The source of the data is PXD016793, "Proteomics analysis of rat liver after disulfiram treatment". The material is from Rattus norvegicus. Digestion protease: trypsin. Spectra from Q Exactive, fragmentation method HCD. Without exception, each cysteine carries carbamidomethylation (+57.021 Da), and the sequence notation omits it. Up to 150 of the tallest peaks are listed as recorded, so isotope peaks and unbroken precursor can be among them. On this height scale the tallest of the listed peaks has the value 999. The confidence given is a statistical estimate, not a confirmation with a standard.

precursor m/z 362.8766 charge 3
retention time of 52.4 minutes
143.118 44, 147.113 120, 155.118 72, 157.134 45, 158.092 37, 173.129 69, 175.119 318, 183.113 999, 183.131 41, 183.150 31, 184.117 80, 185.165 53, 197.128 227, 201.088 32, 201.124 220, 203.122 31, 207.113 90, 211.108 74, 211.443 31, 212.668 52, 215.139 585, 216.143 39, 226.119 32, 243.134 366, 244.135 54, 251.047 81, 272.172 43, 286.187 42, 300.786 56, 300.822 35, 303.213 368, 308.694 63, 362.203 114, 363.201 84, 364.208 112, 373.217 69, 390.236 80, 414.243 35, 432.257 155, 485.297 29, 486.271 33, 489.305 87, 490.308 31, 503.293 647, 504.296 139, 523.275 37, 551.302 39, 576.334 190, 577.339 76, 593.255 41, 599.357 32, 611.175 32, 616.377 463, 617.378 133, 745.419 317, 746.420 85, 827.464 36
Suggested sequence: EVIEIAEKR, 99%
Molecular formula: C47H83N13O16; Error: -0.1 ppm; Matched intensity: 57%; Species: Rattus norvegicus; Observed mass: 1085.608 Da; Order not shown by the fragments: E1-I3
Ions assigned: y1+ at 175.119, y2+ at 303.213, y3+ at 432.257, y4+ at 503.293, y5+ at 616.377, y5++ at 308.694, y6+ at 745.419, y6++ at 373.217, y1-NH3+ at 158.092, y2-NH3+ at 286.187, y3-H2O+ at 414.243, y4-NH3+ at 486.271, y5-NH3+ at 599.357, b2-H2O+ at 211.108, a2+ at 201.124, int. AE at 201.088, int. IE-CO at 215.139, int. IE at 243.134, int. IE-CO isotope at 216.143, int. IE isotope at 244.135, y4+ isotope at 504.296, y5+ isotope at 617.378, y6+ isotope at 746.420